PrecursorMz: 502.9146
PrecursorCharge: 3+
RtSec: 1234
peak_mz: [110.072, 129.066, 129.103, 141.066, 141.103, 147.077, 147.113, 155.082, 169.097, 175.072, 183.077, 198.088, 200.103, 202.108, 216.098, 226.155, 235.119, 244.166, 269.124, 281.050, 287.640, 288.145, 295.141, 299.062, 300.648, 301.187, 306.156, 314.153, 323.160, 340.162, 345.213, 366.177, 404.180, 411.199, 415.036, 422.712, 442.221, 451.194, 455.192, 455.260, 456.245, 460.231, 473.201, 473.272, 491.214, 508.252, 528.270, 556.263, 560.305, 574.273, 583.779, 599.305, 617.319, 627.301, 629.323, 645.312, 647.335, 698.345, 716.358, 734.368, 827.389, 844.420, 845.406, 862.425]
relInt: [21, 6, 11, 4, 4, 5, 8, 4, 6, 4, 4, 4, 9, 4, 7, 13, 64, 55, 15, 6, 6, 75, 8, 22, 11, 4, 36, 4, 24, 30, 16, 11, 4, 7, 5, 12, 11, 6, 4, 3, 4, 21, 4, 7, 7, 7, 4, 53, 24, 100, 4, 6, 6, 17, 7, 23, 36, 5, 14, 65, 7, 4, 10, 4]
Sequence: HPAPGNAQSSSQTPK [almost certain, 99%]
Chemical formula: C62H99N21O23
Theoretical neutral mass: 1505.7223 Da
Precursor error: -0.2 ppm
Share of listed intensity explained: 87%
From protein: Interleukin-4 receptor subunit alpha (IL4R, P24394)
Protein's organism: Homo sapiens
Measured neutral mass: 1505.722 Da
Peak labels: y1 147.113, y2 244.166, y3 345.213, y4 473.272, y5 560.305, y6 647.335, y7 734.368, y8 862.425, b2 235.119, b3 306.156, b4 2+ 202.108, b5 460.231, b6 574.273, b6 2+ 287.640, b7 645.312, b7 2+ 323.160, y1-H2O 129.103, y2-H2O 226.155, y4-H2O 455.260, y4-NH3 456.245, y6-H2O 629.323, y7-H2O 716.358, y8-H2O 844.420, y8-NH3 845.406, y8-H2O 2+ 422.712, b3-H2O 288.145, b5-H2O 442.221, b6-H2O 556.263, b7-H2O 627.301, b7-H2O 2+ 314.153, a7 617.319, internal PA-CO 141.103, internal SS-CO 147.077, internal PG 155.082, internal PA 169.097, internal SS 175.072, internal QS-H2O 198.088, internal AQ 200.103, internal QS 216.098, internal PGN 269.124, internal APGN 340.162, internal SSQT 404.180, internal PAPGNA 508.252, Imm-H 110.072

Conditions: The sample originates from Homo sapiens. The peptide ions were fragmented by HCD.